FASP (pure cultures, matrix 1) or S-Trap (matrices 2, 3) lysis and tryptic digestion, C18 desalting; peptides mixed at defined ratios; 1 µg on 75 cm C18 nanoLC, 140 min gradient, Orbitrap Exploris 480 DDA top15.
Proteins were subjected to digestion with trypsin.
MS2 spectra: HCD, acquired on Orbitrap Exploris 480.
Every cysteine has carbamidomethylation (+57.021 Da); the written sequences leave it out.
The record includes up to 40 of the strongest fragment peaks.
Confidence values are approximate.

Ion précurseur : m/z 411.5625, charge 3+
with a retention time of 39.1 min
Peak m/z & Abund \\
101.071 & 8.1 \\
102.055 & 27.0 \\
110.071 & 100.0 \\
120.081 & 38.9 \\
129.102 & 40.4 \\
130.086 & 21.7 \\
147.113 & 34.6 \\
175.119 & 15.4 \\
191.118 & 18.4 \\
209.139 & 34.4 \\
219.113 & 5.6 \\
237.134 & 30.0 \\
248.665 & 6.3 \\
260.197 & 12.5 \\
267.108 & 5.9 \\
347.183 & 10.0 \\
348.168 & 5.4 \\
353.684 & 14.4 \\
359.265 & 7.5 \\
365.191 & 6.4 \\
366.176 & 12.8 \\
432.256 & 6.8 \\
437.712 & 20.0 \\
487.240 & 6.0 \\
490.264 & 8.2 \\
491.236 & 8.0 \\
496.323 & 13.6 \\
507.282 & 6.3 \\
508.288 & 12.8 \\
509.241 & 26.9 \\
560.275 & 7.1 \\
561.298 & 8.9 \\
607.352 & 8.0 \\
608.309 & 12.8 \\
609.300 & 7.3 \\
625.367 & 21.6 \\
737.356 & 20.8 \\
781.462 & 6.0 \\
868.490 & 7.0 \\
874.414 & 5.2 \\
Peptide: HVQSGVEHVLK (99%)
PTMs: none; Chemical formula: C54H89N17O16; Bonds covered: 9 of 10; Measured neutral mass: 1231.666 Da
Annotation: 101.071 -> imm. Q, 102.055 -> imm. E, 110.071 -> imm. H, 129.102 -> y1-H2O, 130.086 -> y1-NH3, 147.113 -> y1, 209.139 -> a2, 237.134 -> b2, 248.665 -> y4++, 260.197 -> y2, 267.108 -> int. EH, 347.183 -> b3-H2O, 348.168 -> b3-NH3, 359.265 -> y3, 365.191 -> b3, 366.176 -> int. VEH, 437.712 -> b8++, 487.240 -> b9++, 490.264 -> y9-NH3++, 491.236 -> b5-H2O, 496.323 -> y4, 509.241 -> b5, 607.352 -> y5-H2O, 608.309 -> b6, 625.367 -> y5, 737.356 -> b7, 781.462 -> y7, 868.490 -> y8, 874.414 -> b8